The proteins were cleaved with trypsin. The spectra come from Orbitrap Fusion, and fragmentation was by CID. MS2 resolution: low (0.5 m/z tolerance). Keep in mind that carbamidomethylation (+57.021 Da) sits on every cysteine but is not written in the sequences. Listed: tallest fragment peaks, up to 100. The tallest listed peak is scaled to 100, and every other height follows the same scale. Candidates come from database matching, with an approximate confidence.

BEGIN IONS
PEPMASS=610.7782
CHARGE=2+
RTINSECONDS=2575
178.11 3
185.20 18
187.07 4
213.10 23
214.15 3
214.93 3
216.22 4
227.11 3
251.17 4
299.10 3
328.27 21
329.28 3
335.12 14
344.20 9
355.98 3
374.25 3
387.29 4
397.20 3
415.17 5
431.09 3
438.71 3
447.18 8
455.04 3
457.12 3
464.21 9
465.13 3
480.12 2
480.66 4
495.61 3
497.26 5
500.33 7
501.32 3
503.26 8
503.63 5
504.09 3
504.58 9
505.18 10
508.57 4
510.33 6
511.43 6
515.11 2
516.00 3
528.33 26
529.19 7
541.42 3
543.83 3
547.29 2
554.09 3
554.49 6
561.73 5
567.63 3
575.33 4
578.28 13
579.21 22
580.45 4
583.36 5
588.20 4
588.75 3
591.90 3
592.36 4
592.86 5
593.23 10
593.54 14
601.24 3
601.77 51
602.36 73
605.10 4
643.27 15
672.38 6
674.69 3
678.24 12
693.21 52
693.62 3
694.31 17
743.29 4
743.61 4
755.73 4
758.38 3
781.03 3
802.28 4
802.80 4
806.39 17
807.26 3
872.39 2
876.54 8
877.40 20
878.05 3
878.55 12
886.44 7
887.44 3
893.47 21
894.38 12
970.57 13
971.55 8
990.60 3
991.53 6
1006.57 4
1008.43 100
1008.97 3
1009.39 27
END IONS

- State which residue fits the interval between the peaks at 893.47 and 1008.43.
  The gap amounts to 114.96; the matching residue is aspartate (D) at residue mass 115.03.

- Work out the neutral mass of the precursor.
  Take the m/z, subtract 1.00728, multiply what remains by 2, and you get 1219.542 Da.

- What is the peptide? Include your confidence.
  LVDSLDNECR (99%)

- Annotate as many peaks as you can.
  a2+ = 185.20 | b2+ = 213.10 | b3+ = 328.27 | y2+ = 335.12 | a4+ = 387.29 | b4-H2O+ = 397.20 | b4+ = 415.17 | y3-NH3+ or y7++ = 447.18 | y3+ = 464.21 | y3+ 13C = 465.13 | b5-H2O+ = 510.33 | b5+ = 528.33 | b5+ 13C = 529.19 | y4+ = 578.28 | p-H2O++ = 601.77 | b6+ = 643.27 | y5+ = 693.21 | y6+ = 806.39 | y6+ 13C = 807.26 | b8+ = 886.44 | b8+ 13C = 887.44 | y7+ = 893.47 | y7+ 13C = 894.38 | y8+ = 1008.43

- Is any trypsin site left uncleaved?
  Missed sites: 0.